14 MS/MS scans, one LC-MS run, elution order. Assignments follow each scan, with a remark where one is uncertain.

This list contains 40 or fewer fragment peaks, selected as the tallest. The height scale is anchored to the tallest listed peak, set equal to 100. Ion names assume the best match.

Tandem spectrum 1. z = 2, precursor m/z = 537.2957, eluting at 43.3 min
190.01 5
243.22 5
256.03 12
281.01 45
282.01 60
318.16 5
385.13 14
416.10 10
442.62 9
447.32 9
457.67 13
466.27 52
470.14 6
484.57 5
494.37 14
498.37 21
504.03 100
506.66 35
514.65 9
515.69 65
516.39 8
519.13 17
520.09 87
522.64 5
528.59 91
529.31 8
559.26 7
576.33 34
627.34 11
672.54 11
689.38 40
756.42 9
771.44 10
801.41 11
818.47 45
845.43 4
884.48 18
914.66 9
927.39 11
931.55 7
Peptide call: no reliable match

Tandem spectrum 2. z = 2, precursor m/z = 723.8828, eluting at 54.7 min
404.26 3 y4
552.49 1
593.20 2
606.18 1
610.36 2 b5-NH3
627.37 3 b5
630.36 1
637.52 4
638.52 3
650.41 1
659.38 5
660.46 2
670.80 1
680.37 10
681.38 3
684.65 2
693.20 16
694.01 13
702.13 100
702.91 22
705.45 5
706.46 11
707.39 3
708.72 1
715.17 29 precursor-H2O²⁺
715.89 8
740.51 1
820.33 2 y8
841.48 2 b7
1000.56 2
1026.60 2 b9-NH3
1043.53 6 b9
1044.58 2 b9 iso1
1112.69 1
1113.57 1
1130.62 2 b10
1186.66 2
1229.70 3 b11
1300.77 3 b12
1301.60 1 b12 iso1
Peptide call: [Carbamyl]-QRLGEITSDSVAK
Confidence: likely
Runners-up: n/a

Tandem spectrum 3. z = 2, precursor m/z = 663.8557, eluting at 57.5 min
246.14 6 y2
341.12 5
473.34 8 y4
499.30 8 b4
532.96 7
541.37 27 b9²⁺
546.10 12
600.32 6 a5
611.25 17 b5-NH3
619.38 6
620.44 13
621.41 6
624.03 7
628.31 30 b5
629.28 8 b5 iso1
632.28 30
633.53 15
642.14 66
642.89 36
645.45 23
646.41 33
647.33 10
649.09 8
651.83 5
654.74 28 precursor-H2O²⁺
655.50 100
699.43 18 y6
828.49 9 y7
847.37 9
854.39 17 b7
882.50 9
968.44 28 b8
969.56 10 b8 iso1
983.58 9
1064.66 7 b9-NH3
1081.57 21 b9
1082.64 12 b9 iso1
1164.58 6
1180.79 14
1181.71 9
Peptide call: [Carbamyl]-GRLEEPENIVK
Confidence: likely
Runners-up: n/a

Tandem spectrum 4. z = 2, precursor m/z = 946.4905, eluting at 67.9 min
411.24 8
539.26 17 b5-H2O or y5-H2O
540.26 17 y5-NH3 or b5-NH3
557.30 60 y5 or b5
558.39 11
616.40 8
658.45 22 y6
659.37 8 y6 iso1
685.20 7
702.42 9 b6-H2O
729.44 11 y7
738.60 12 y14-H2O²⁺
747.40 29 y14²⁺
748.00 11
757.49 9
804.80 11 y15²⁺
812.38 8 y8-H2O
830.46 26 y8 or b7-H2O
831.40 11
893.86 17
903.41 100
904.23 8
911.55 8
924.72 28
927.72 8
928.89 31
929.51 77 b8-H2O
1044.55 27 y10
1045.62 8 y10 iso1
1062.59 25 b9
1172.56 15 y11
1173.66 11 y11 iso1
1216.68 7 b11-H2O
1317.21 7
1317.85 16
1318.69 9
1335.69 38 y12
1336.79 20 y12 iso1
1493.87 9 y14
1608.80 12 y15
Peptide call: [Carbamidomethyl]-LLDGTYKVDTATPANQK
Confidence: likely
Runners-up: n/a

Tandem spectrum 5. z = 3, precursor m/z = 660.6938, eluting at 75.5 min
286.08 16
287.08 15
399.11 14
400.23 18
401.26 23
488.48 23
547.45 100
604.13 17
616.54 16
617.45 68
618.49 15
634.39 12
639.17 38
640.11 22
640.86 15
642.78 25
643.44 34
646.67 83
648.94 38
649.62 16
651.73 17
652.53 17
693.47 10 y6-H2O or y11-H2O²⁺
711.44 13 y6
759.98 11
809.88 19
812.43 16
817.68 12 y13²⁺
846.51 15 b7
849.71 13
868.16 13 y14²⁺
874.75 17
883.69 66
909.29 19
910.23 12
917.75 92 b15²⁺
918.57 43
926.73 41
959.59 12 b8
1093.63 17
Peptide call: [Carbamyl]-TTTTERILFYTGRIHK
Confidence: very likely
Runners-up: n/a
Elemental formula: C88H142N26O26
Monoisotopic mass: 1979.0589 Da
Precursor mass error: +0.4 ppm
Matched intensity: 15%
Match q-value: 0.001

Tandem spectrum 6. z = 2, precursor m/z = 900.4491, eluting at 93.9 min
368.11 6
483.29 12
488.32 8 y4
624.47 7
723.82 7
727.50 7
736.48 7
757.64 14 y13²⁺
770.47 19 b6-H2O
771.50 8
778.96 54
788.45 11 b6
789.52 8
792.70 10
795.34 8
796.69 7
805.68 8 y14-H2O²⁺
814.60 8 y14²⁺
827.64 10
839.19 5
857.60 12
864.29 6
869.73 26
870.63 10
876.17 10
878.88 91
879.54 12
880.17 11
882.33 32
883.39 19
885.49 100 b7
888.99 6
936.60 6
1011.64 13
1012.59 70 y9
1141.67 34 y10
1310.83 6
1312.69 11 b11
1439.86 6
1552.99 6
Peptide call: [Carbamyl]-ENPFKEPENAIAIER
Confidence: long shot
Runners-up: n/a

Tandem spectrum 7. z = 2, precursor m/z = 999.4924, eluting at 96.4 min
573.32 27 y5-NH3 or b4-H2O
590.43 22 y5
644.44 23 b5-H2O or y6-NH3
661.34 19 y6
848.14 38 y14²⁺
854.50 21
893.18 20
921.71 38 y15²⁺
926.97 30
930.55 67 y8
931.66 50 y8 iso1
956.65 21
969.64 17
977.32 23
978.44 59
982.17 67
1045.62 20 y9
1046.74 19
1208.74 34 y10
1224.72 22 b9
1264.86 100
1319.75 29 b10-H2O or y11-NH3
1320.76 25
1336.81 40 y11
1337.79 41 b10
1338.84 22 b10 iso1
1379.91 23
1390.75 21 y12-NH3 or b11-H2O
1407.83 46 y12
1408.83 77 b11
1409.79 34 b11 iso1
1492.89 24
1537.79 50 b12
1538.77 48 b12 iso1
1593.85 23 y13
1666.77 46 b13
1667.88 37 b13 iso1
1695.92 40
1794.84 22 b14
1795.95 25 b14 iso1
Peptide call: [Carbamidomethyl]-VFTWAQYDRIAEEQGK
Confidence: very likely
Runners-up: n/a
Elemental formula: C90H132N24O28
Monoisotopic mass: 1996.9643 Da
Precursor mass error: +3.0 ppm
Matched intensity: 65%
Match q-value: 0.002

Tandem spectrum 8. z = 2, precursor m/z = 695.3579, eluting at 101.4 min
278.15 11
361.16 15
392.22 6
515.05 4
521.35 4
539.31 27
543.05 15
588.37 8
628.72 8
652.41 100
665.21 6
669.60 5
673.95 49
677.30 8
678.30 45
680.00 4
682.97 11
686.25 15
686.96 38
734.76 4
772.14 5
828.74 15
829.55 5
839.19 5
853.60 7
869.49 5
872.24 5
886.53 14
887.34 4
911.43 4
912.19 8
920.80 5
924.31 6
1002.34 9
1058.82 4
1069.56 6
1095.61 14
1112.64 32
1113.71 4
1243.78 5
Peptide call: no peptide assigned

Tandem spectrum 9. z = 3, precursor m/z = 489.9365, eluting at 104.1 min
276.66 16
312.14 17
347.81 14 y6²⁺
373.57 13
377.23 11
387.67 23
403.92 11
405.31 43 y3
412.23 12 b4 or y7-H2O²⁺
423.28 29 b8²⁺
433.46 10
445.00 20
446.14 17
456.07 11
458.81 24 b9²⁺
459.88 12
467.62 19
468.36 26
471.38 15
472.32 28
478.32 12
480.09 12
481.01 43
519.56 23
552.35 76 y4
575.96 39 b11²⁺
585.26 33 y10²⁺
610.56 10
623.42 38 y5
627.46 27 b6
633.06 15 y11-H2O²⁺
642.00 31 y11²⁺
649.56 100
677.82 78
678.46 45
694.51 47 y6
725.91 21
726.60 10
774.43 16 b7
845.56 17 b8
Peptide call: ANLINTFAAFSK[Carbamyl]K
Confidence: likely
Runners-up: ANLINTFAAFSKK[Carbamyl] (long shot)
These differ only in where the modification sits.

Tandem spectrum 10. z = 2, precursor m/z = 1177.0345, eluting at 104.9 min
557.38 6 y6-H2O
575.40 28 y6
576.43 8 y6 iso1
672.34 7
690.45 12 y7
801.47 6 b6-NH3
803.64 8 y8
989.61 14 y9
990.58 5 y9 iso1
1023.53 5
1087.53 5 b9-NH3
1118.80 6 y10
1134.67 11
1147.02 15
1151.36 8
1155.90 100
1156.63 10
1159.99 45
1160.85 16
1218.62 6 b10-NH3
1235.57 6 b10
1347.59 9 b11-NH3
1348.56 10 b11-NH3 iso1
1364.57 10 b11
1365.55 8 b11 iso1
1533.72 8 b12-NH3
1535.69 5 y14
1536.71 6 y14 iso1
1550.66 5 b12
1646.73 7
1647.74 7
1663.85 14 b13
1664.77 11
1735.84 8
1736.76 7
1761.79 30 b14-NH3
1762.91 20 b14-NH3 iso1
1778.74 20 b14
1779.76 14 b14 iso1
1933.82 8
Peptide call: [Carbamyl]-RTVC[Carbamidomethyl]EENATMEWIDGNIGSK
Confidence: long shot
Runners-up: n/a

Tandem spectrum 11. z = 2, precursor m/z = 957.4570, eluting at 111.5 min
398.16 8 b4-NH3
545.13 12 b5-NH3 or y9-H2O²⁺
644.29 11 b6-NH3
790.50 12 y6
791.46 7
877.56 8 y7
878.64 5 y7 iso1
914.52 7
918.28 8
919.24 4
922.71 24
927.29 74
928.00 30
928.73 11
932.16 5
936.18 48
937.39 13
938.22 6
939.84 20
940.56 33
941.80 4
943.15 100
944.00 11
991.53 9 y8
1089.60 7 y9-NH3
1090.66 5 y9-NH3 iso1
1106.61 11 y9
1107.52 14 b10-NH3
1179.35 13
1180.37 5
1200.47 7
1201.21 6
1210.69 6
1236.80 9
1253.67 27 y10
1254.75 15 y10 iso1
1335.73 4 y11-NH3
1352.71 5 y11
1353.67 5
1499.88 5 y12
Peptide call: QGNDFVFDNSPDFLK[Carbamyl]K
Confidence: long shot
Runners-up: n/a

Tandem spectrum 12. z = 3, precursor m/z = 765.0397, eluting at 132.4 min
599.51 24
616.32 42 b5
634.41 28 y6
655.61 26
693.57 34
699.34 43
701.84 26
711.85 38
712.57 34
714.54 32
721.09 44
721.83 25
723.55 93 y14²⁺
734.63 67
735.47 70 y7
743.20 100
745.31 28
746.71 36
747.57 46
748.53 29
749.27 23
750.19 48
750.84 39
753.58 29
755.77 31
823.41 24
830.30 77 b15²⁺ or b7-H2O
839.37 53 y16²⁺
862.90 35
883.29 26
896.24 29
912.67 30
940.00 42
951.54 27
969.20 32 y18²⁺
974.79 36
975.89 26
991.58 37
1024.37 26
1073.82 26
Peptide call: [Carbamyl]-AIEQMTMPQLGESVTEGTISK
Confidence: toss-up
Runners-up: n/a

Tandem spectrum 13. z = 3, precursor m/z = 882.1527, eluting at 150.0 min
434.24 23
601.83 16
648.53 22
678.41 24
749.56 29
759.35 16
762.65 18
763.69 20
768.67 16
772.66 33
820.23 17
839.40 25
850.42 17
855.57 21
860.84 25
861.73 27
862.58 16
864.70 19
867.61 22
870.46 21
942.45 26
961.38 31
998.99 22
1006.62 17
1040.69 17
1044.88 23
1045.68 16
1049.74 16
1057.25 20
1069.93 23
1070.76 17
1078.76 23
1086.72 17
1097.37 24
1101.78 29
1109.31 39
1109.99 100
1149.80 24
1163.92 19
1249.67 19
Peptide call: unknown

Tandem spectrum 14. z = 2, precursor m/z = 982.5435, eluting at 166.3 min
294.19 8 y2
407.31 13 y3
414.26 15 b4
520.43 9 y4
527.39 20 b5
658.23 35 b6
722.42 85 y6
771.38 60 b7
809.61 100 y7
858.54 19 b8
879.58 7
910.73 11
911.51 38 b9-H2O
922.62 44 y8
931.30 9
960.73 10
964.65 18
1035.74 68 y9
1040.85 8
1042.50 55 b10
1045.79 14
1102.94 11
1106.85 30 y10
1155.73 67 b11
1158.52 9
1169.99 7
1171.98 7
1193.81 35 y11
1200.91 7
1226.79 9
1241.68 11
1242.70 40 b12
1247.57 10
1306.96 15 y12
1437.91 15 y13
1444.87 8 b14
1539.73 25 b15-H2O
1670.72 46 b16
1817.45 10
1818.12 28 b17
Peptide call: [Carbamyl]-EIAGLMLSAIISDSLLFK
Confidence: very likely
Runners-up: n/a
Elemental formula: C89H150N20O27S
Monoisotopic mass: 1963.0700 Da
Precursor mass error: +1.2 ppm
Matched intensity: 85%
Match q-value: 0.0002

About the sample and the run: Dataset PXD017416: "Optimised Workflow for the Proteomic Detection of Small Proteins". The sample was prepared from Bacillus subtilis subsp. subtilis str. 168. The proteins underwent trypsin digestion. Fragmentation was done with CID. Fragment masses are of low resolution, good to about 0.5 m/z.